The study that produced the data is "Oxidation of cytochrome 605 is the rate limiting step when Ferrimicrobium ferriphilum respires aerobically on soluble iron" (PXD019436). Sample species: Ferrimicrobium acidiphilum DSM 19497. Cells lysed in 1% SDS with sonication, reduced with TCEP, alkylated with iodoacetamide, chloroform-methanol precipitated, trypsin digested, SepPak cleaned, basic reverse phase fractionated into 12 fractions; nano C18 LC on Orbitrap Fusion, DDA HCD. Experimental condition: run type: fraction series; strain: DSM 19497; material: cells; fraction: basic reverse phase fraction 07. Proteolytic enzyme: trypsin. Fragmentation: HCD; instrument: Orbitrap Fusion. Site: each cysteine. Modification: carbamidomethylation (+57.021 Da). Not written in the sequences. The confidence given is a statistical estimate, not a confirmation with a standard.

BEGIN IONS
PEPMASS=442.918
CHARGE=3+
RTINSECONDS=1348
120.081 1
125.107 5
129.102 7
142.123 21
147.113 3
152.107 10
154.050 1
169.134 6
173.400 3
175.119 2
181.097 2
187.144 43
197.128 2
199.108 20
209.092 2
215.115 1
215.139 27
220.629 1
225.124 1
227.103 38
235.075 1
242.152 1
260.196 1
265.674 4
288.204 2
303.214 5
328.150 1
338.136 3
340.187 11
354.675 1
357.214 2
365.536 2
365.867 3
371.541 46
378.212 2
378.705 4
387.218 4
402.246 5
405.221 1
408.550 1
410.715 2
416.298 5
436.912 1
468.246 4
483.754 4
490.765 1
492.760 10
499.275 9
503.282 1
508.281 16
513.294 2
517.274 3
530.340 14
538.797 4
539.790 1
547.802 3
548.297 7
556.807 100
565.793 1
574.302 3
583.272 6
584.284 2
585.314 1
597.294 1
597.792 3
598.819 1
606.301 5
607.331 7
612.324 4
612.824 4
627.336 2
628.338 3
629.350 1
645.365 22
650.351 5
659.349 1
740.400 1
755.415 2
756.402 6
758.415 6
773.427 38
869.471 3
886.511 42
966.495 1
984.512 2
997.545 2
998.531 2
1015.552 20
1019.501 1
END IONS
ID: LTPEIQDNIRK
Chance of being right: 99%
Calculated mass: 1325.7303 Da
Matched intensity: 78%
Bonds covered: 10 of 10
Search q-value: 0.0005
Source protein: L-glyceraldehyde 3-phosphate reductase (gpr1, A0A0D8FWV0)
Position in protein: 306-316
Taxon: Ferrimicrobium acidiphilum
Neutral mass: 1325.732 Da
Labelled peaks: 147.113: y1 | 303.214: y2 | 416.298: y3 | 530.340: y4 | 265.674: y4++ | 645.365: y5 | 773.427: y6 | 387.218: y6++ | 886.511: y7 | 1015.552: y8 | 508.281: y8++ | 556.807: y9++ | 371.541: y9+++ | 607.331: y10++ | 405.221: y10+++ | 215.139: b2 | 129.102: y1-H2O | 628.338: y5-NH3 | 755.415: y6-H2O | 756.402: y6-NH3 | 378.212: y6-H2O++ | 378.705: y6-NH3++ | 997.545: y8-H2O | 998.531: y8-NH3 | 499.275: y8-H2O++ | 547.802: y9-H2O++ | 548.297: y9-NH3++ | 598.819: y10-NH3++ | 197.128: b2-H2O | 187.144: a2 | 436.912: parent-H2O+++ | 181.097: internal-TP-H2O | 199.108: internal-TP | 209.092: internal-PE-H2O | 227.103: internal-PE | 242.152: internal-IQ | 328.150: internal-TPE | 340.187: internal-PEI | 468.246: internal-PEIQ | 583.272: internal-PEIQD